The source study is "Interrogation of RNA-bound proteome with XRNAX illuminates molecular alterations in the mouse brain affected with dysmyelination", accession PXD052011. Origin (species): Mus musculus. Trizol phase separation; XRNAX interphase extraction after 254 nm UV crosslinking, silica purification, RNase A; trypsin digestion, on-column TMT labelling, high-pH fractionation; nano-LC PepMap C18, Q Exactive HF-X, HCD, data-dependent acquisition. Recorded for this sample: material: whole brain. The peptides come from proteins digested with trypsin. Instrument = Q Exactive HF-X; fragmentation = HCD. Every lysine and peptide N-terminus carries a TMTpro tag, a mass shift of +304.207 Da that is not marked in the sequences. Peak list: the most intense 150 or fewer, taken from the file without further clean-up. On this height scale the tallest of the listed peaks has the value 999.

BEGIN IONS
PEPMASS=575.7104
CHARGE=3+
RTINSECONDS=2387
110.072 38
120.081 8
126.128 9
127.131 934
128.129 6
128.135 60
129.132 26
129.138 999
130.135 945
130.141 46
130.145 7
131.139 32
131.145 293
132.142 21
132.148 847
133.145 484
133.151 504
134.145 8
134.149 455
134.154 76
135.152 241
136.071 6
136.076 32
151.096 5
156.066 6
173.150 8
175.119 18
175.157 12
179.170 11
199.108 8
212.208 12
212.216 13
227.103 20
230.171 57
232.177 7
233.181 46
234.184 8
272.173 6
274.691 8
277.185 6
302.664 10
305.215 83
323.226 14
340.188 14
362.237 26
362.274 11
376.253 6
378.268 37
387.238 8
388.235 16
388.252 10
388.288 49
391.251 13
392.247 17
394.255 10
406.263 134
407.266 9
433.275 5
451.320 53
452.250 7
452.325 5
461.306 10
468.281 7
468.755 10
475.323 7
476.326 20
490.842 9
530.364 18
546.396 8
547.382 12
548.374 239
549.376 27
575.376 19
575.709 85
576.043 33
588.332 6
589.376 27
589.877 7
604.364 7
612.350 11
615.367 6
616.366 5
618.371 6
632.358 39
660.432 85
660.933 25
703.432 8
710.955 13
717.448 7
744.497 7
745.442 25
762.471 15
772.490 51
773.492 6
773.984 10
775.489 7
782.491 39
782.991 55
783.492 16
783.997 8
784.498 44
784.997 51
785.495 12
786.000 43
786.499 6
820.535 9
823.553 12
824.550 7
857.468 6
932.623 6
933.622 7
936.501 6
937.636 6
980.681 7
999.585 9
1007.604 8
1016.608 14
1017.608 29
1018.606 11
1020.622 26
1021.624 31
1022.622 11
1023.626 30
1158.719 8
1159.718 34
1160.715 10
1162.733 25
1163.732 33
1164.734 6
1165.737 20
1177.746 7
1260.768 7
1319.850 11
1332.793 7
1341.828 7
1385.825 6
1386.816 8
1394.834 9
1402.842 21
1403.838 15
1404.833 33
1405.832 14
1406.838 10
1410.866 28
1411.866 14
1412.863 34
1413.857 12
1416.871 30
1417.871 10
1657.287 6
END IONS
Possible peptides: {"TKELPPK": "about even"}
Explained peaks: reporter ion 129.138, reporter ion 130.135, reporter ion 127.131, reporter ion 132.148, reporter ion 133.151, reporter ion 133.145, reporter ion 134.149, reporter ion 131.145, reporter ion 135.152, y_2 548.374, b_1 406.263, y_6^2 660.432, prec^3 575.709, cleaved tag 305.215, reporter ion 134.154, reporter ion 128.135, y_1 451.320, internal KELP 772.490, reporter ion 130.141, a_1 378.268, prec^3 iso1 576.043, reporter ion 131.139, y_2 iso1 549.376, b_5^2 589.376, reporter ion 129.132, y_6^2 iso1 660.933, reporter ion 132.142, y_2-H2O 530.364, internal ELP 340.188, y_6 1319.850, b_1 iso1 407.266, reporter ion 126.128, reporter ion 134.145, y_2^2 274.691, reporter ion 130.145, b_5^2 iso1 589.877, b_5 1177.746, reporter ion 128.129, internal KELP iso1 773.492, y_1 iso1 452.325